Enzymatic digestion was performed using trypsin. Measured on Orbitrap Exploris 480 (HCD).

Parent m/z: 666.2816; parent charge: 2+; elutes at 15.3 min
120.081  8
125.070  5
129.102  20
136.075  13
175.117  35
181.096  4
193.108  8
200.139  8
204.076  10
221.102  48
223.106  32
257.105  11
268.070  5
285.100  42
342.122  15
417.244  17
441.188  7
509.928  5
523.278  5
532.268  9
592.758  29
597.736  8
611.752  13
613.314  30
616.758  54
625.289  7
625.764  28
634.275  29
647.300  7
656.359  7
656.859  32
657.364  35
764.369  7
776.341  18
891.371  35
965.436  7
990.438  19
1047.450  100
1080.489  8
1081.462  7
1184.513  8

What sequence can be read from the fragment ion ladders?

The precursor appears at m/z 666.2816 with charge 2+; its neutral mass is 1330.549 Da.

y series, C-terminal end first, starting from the mass of water plus a proton (19.018):
y1 175.117: +156.099 = R
y3 417.244: +242.127 = maybe E + L/I, or K + N; order not shown
y4 532.268: +115.024 = D
y5 647.300: +115.032 = D
y6 776.341: +129.041 = E
y7 891.371: +115.030 = D
y8 990.438: +99.067 = V
y9 1047.450: +57.012 = G
y10 1184.513: +137.063 = H
Beyond the last y ion, up to the whole peptide (MH+): 147.04 = M(+15.99)

b series, N-terminal end first, starting from the mass of a proton (1.007):
b2 285.100: +284.093 = maybe H + M(+15.99); order not shown
b3 342.122: +57.022 = G
b4 441.188: +99.066 = V

Result: M[Oxidation]HGVDEDD[242.127 Da]R, incomplete where a mass is shown.

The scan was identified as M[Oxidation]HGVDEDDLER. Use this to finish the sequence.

The gap of 242.127 is LE, calculated 242.127.
Peptide mass: 1330.546 Da (calculated).

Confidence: secure
Ion assignments: 1047.45 -> y9, 221.10 -> b2-CH4SO, 285.10 -> b2, 175.12 -> y1, 891.37 -> y7, 592.76 -> y10²⁺, 634.28 -> precursor-CH4SO²⁺, 990.44 -> y8, 776.34 -> y6, 417.24 -> y3, 342.12 -> b3, 257.11 -> a2, 532.27 -> y4, 1184.51 -> y10, 647.30 -> y5, 441.19 -> b4